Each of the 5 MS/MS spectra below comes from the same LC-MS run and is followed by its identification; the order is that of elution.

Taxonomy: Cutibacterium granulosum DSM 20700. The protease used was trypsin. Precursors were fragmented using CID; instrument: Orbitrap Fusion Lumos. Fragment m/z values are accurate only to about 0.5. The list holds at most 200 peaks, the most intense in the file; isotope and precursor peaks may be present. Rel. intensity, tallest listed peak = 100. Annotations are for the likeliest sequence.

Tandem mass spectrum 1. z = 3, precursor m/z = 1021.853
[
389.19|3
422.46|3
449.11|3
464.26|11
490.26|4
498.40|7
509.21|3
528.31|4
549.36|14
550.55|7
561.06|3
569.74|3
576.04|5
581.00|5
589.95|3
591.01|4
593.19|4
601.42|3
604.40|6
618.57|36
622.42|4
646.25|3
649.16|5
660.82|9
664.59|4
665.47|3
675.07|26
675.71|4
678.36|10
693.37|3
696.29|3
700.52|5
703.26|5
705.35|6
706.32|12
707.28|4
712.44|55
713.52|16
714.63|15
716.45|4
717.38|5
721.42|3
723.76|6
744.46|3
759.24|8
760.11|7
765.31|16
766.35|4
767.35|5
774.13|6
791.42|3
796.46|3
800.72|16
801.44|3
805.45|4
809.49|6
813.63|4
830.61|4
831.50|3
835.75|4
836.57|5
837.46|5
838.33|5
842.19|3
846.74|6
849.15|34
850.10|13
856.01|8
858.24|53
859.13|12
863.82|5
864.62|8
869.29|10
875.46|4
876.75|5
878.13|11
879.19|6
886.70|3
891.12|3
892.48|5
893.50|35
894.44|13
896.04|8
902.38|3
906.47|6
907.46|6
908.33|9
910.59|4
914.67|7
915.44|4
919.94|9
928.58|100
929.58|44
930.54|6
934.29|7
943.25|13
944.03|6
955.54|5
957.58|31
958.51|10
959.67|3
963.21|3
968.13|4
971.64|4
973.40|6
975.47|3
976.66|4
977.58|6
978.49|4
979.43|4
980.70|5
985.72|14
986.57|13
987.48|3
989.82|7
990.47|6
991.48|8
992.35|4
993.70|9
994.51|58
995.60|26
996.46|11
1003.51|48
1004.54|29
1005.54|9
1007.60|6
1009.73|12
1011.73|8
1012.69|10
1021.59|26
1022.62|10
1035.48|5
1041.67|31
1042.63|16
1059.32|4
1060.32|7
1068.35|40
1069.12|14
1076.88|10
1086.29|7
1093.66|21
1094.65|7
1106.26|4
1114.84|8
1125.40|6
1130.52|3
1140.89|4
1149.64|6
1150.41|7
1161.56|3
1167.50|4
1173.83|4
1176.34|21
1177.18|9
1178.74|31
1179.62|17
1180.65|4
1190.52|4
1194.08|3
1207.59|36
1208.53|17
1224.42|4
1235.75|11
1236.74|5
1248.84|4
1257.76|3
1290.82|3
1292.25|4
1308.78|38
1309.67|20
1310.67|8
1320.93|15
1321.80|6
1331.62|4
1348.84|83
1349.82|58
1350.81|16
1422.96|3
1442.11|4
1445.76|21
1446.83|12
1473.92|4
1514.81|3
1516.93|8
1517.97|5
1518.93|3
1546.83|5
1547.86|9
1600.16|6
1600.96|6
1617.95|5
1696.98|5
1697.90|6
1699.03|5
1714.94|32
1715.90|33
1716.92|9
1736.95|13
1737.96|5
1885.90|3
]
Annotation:
549.36: y4
678.36: y5 +E
836.57: y7 +AS
893.50: y8 +G
994.51: y9 +T
1093.66: y10 +V
1207.59: y11 +N
1308.78: y12 +T
1445.76: y13 +H
1546.83: y14 +T
1714.94: y16 +PA
858.24: y16^2
943.25: y18^2 +GL
1011.73: y19^2 +H
1068.35: y20^2 +I
1176.34: y22^2 +TD
498.40: b4
712.44: b6 +VD
813.63: b7 +T
1041.67: b9 +DI
1178.74: b10 +H
1235.75: b11 +G
618.57: b11^2
1348.84: b12 +L
1516.93: b14 +PA
759.24: b14^2
878.13: b16^2 +TH
985.72: b18^2 +TN
1257.76: b24^2
875.46: y8-H2O
849.15: y16-H2O^2
910.59: b8-H2O
869.29: b16-H2O^2
1076.88: b20-H2O^2
675.07: b12^2 or y19^3
765.31: y6 or y14-H2O^2
800.72: b15-H2O^2 or y15-H2O^2
928.58: b8 or b17^2
550.55: y4 iso1
713.52: b6 iso1
894.44: y8 iso1
995.60: y9 iso1
1042.63: b9 iso1
1094.65: y10 iso1
1179.62: b10 iso1
1208.53: y11 iso1
1236.74: b11 iso1
1309.67: y12 iso1
1349.82: b12 iso1
1446.83: y13 iso1
1517.97: b14 iso1
1715.90: y16 iso1
Proposed peptide: ILDRVDTDIHGLPATHTNVTGASEC[+57.0215]LTR picked at isotope +1
Probability: 90%
Lower-ranked matches: ILDRVDTDIHGLPATHTN[+0.9840]VTGASEC[+57.0215]LTR (5%)
Deamidation and a 13C precursor both add about 1 Da.
Explained intensity: 54%
Backbone bonds with an ion: 18 of 27
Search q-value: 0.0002
Measured neutral mass: 3062.537 Da (M+1 peak)

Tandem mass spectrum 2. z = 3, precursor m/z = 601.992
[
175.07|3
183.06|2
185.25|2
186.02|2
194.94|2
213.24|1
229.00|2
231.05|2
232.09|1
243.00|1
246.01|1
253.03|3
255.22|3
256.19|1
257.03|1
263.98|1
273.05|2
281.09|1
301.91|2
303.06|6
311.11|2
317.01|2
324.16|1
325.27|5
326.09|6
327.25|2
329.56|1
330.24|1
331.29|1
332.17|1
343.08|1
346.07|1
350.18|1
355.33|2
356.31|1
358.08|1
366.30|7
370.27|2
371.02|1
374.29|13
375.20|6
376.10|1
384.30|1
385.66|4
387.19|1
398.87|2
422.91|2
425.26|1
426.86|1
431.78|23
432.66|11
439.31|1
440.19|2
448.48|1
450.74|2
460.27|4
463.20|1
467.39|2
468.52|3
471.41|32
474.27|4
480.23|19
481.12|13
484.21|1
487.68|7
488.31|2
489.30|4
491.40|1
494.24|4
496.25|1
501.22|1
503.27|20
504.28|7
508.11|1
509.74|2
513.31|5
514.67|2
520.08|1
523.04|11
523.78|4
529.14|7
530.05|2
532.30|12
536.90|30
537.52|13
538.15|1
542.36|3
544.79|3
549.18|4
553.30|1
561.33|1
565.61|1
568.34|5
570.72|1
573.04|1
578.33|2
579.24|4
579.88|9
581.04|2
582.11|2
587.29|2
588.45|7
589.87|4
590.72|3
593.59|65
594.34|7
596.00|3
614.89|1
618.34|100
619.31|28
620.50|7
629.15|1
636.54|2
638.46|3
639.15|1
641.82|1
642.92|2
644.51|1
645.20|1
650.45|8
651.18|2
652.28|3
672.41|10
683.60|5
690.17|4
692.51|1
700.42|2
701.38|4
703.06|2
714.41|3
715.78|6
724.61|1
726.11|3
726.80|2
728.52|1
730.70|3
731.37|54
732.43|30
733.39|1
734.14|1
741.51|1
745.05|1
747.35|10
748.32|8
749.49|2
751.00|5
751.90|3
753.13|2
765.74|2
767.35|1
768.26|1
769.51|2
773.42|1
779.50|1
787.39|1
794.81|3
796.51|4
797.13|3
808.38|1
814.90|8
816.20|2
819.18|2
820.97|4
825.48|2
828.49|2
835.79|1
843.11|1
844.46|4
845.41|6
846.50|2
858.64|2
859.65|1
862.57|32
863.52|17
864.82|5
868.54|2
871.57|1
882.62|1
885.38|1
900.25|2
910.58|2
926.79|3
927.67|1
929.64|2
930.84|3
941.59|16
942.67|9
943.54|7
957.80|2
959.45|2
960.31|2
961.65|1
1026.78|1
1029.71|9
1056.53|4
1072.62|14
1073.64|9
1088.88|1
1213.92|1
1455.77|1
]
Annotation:
175.07: y1 +R
374.29: y3 +AQ
503.27: y4 +E
618.34: y5 +D
731.37: y6 +I
941.59: y8 +PL
471.41: y8^2
1056.53: y9 +D
747.35: b6
862.57: b7 +D
431.78: b7^2
959.45: b8 +P
480.23: b8^2
1072.62: b9 +L
536.90: b9^2
593.59: b10^2 +I
751.00: b13^2 +DEA
814.90: b14^2 +Q
714.41: y6-NH3
185.25: a2
504.28: y4 iso1
619.31: y5 iso1
732.43: y6 iso1
863.52: b7 iso1
942.67: y8 iso1
1073.64: b9 iso1
Proposed peptide: LVHHLFDPLIDEAQR picked at isotope +1
Probability: 99%
Lower-ranked matches: none in contention
Explained intensity: 53%
Backbone bonds with an ion: 9 of 14
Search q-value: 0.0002
Species: Cutibacterium granulosum
Measured neutral mass: 1802.954 Da (M+1 peak)

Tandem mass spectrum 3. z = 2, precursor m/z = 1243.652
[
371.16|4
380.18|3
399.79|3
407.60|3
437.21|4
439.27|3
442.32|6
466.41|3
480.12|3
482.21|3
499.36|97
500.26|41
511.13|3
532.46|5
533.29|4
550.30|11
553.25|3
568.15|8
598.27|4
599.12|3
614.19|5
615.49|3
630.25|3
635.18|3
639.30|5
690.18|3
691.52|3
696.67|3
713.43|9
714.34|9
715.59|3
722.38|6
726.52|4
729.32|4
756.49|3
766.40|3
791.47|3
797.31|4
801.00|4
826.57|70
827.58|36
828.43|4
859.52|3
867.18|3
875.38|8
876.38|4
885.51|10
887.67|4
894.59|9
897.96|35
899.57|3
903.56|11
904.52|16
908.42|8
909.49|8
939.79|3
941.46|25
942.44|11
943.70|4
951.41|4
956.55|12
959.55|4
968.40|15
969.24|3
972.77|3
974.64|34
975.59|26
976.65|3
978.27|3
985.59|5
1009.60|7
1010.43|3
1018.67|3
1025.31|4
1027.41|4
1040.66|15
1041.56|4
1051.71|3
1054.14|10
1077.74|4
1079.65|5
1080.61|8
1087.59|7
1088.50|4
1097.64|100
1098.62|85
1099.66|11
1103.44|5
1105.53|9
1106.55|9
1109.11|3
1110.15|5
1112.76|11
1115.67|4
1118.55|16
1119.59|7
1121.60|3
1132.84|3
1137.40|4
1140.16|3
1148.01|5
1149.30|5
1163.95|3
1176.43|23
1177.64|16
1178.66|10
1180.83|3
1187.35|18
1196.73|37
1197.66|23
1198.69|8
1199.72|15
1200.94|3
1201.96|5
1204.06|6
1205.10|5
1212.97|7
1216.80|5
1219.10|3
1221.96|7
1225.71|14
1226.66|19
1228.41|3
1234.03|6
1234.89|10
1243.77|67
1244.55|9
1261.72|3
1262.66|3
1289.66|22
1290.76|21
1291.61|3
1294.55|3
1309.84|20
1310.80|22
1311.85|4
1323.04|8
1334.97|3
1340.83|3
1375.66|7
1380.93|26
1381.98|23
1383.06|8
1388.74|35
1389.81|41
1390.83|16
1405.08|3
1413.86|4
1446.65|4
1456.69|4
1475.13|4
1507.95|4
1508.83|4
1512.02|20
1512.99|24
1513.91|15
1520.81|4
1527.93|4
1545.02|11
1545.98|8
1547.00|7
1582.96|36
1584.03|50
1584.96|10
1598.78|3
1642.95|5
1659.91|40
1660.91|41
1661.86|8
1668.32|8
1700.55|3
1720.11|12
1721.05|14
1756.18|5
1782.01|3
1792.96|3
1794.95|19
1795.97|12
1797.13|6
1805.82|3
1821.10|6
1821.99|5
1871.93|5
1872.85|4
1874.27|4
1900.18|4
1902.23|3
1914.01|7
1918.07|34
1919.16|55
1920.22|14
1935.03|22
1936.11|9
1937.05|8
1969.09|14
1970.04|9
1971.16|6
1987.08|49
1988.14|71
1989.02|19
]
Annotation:
442.32: y4
499.36: y5 +G
713.43: y7 +VD
826.57: y8 +L
941.46: y9 +D
1040.66: y10 +V
1097.64: y11 +G
1196.73: y12 +V
1309.84: y13 +L
1380.93: y14 +A
1512.02: y15 +M
1582.96: y16 +A
1720.11: y17 +H
1821.10: y18 +T
1918.07: y19 +P
380.18: b3 +LHE
766.40: b7
903.56: b8 +H
974.64: b9 +A
1105.53: b10 +M
1289.66: b12 +AL
1388.74: b13 +V
1659.91: b16 +GVD
1987.08: b19 +LVD
1079.65: y11-H2O
1080.61: y11-NH3
1988.14: y20-NH3
550.30: b5-H2O
885.51: b8-H2O
956.55: b9-H2O
1087.59: b10-H2O
1969.09: b19-H2O
1261.72: a12
500.26: y5 iso1
827.58: y8 iso1
942.44: y9 iso1
975.59: b9 iso1
1041.56: y10 iso1
1088.50: b10-H2O iso1
1098.62: y11 iso1
1197.66: y12 iso1
1290.76: b12 iso1
1381.98: y14 iso1
1660.91: b16 iso1
1721.05: y17 iso1
1821.99: y18 iso1
1970.04: b19-H2O iso1
1989.02: y20-NH3 iso1
Proposed peptide: LHETSPTHAMALVGVDLVDGAPVR picked at isotope +1
Probability: 99%
Lower-ranked matches: none in contention
Explained intensity: 51%
Backbone bonds with an ion: 16 of 23
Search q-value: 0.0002
Measured neutral mass: 2485.289 Da (M+1 peak)

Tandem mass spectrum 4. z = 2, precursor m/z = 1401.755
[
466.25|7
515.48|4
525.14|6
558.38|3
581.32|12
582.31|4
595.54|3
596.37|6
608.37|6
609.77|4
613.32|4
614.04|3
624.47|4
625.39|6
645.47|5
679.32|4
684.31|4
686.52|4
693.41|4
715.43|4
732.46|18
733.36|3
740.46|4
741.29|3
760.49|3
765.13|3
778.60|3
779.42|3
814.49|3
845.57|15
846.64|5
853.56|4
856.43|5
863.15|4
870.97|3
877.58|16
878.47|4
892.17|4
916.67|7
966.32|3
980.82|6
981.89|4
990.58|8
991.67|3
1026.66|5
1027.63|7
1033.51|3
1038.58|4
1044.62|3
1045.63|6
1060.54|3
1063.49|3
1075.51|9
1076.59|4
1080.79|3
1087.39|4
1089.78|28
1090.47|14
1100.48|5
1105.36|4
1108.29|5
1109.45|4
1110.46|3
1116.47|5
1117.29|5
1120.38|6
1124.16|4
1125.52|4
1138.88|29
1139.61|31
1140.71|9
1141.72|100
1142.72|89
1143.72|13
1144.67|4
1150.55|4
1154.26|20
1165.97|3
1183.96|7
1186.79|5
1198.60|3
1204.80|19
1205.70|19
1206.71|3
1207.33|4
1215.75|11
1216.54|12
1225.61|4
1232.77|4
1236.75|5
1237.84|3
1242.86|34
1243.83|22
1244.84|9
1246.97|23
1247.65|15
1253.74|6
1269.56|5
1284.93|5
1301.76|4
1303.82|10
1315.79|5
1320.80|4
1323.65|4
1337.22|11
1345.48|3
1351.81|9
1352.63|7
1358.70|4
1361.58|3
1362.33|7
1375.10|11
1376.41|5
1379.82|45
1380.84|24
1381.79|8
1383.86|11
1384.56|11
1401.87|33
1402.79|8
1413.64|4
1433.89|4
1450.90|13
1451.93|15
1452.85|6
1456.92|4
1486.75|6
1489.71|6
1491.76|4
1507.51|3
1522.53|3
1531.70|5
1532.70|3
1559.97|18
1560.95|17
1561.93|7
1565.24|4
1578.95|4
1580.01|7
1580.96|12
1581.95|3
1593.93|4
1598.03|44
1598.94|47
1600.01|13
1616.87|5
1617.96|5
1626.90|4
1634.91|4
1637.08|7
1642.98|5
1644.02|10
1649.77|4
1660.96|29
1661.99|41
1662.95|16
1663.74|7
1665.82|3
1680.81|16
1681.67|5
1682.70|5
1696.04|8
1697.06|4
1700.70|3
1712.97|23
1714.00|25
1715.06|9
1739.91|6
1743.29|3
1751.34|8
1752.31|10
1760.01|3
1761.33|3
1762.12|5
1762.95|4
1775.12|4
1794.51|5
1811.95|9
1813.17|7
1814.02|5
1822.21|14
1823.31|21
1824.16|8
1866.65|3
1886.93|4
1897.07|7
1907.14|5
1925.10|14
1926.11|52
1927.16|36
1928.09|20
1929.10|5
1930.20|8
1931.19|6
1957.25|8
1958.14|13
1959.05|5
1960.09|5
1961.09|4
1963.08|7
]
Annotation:
558.38: y6
645.47: y7 +S
732.46: y8 +S
845.57: y9 +I
916.67: y10 +A
1044.62: y11 +Q
1141.72: y12 +P
1242.86: y13 +T
1379.82: y14 +H
1450.90: y15 +A
1598.03: y16 +F
1712.97: y17 +D
1811.95: y18 +V
1925.10: y19 +L
1246.97: y26^2
624.47: b7
778.60: b9 +PG
877.58: b10 +V
1089.78: b12 +LV
1204.80: b13 +D
1351.81: b14 +F
1559.97: b16 +AH
1660.96: b17 +T
1957.25: b20 +PQA
1433.89: y15-NH3
1580.01: y16-H2O
1580.96: y16-NH3
1907.14: y19-H2O
760.49: b9-H2O
1186.79: b13-H2O
1642.98: b17-H2O
733.36: y8 iso1
846.64: y9 iso1
878.47: b10 iso1
1142.72: y12 iso1
1243.83: y13 iso1
1352.63: b14 iso1
1380.84: y14 iso1
1560.95: b16 iso1
1581.95: y16-NH3 iso1
1598.94: y16 iso1
1714.00: y17 iso1
Proposed peptide: VPLGEGAPGVLVDFAHTPQAISSALAGAR picked at isotope +1
Probability: 85%
Lower-ranked matches: none in contention
Explained intensity: 40%
Backbone bonds with an ion: 17 of 28
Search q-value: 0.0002
Species: Cutibacterium granulosum
Measured neutral mass: 2801.495 Da (M+1 peak)

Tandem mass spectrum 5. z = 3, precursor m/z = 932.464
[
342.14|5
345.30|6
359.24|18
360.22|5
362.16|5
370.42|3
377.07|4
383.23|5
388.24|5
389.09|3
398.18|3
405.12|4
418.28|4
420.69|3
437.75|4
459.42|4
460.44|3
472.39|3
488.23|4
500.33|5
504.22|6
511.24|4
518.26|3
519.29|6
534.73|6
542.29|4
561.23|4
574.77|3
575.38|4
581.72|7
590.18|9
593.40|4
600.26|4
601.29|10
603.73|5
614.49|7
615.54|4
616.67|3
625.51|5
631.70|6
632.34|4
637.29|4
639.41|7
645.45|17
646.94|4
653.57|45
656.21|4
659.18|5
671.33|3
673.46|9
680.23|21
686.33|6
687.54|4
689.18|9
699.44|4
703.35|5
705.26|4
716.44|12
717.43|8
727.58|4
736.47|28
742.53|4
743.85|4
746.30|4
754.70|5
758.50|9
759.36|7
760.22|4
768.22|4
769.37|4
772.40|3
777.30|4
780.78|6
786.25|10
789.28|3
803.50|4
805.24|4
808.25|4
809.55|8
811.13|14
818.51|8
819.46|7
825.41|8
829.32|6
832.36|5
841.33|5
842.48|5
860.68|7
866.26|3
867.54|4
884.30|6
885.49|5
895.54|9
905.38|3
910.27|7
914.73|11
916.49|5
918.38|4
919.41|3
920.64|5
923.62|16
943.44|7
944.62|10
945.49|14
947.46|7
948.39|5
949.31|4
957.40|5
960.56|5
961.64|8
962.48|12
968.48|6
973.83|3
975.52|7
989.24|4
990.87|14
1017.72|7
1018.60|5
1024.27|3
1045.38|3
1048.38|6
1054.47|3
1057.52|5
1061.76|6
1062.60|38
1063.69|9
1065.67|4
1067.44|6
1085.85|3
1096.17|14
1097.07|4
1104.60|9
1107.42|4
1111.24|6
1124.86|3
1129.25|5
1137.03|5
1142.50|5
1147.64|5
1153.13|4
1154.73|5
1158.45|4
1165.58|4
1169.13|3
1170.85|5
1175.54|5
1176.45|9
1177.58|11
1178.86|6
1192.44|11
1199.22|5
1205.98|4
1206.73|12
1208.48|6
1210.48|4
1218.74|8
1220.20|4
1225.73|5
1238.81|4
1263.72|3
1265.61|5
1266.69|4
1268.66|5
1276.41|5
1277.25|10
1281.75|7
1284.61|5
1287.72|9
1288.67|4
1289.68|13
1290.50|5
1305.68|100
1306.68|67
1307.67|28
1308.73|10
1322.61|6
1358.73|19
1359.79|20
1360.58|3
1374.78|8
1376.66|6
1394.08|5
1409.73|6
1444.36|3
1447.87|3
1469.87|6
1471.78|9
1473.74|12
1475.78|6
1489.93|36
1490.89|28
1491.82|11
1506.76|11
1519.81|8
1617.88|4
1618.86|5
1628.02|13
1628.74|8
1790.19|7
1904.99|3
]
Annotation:
359.24: y3 +DPK
488.23: y4 +E
601.29: y5 +I
716.44: y6 +D
944.62: y8 +DL
1305.68: y11 +PYT
653.57: y11^2
1618.86: y14 +LSL
632.34: b6
961.64: b9 +DDV
1062.60: b10 +T
1289.68: b12 +NL
645.45: b12^2
1376.66: b13 +S
689.18: b13^2
1489.93: b14 +L
1218.74: b22^2
1287.72: y11-H2O
500.33: b5-H2O
1358.73: b13-H2O
1471.78: b14-H2O
736.47: b14-H2O^2
360.22: y3 iso1
1063.69: b10 iso1
1290.50: b12 iso1
1306.68: y11 iso1
1490.89: b14 iso1
Proposed peptide: FTVGINDDVTNLSLPYTDLDIEDPK picked at isotope +1
Probability: 99%
Lower-ranked matches: none in contention
Explained intensity: 34%
Backbone bonds with an ion: 12 of 24
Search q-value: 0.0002
Measured neutral mass: 2794.370 Da (M+1 peak)